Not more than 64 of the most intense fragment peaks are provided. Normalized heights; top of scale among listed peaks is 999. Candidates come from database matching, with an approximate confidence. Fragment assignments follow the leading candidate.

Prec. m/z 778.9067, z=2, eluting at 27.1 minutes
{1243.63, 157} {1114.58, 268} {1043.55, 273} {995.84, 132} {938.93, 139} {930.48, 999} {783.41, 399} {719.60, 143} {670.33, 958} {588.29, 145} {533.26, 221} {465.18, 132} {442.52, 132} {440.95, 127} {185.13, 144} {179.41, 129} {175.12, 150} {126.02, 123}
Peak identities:
* 175.12 = y1
* 185.13 = b2
* 533.26 = y5
* 670.33 = y6
* 783.41 = y7
* 930.48 = y8
* 1043.55 = y9
* 1114.58 = y10
* 1243.63 = y11
Potential peptides:
1. LAEEALFIHGEATR (99%)
Mods: none | Elemental formula: C69H109N19O22 | Monoisotopic mass: 1555.7995 Da | Backbone bonds with an ion: 9 of 13 | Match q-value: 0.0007 | Protein match: Ferritin (ANN_18295, A0ABQ8SPC1) | Position in protein: 129-142 | Organism: Periplaneta americana

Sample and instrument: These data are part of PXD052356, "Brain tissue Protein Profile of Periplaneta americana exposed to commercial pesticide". Sampled organism(s): Periplaneta americana. Conditions of this sample: material: brain tissue; treatment: commercial pesticide (Laxman Rekha). The protease used was trypsin. Run on Q Exactive, fragmented with HCD.